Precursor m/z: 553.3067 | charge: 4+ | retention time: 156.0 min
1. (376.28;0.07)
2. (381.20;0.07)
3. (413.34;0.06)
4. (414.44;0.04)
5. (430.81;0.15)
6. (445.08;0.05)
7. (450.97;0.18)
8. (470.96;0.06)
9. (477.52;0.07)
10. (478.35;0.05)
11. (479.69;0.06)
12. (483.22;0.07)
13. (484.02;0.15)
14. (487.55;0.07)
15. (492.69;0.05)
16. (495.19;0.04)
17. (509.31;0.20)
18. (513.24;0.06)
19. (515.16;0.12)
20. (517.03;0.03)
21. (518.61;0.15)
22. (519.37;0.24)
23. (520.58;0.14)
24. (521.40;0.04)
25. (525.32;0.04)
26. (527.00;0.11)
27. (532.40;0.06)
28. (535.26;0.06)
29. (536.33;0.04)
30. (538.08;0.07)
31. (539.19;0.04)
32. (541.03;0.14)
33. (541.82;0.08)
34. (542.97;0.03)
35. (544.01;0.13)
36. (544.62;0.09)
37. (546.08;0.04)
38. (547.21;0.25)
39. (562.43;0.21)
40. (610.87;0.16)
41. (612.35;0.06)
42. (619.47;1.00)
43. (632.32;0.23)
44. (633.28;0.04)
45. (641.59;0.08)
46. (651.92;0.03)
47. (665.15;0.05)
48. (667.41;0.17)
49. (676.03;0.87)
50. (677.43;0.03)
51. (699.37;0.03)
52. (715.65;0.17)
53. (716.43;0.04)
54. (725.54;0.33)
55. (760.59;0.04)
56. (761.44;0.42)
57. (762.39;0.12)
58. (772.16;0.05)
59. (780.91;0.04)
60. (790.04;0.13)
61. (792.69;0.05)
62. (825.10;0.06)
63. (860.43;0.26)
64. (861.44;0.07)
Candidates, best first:
#1 [TMT6plex]-AFALEVINSAHEHWK[TMT6plex] | firm
Elemental formula: C97[13C]8H158N24[15N]2O26; Monoisotopic mass: 2209.2050 Da; Matched intensity: 49%; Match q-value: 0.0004; Protein: inorganic diphosphatase (Ppa2, D4A830); Location: 257-271
Fragment matches: y8++ = 619.47, y9++ = 676.03, b5 = 761.44, y10++ = 725.54, b6 = 860.43, b3 = 519.37, b4 = 632.32, y2 or y7++ = 562.43, y11++ = 790.04, b5 M+1 = 762.39, b6 M+1 = 861.44, y1 = 376.28, b4 M+1 = 633.28, y3 = 699.37

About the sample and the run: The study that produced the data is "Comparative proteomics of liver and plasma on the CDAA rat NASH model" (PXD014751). The sample analysed here came from Rattus norvegicus. Digestion was done with trypsin. MS/MS on Orbitrap Fusion Lumos, fragmentation by CID. Fragment m/z values are accurate only to about 0.5.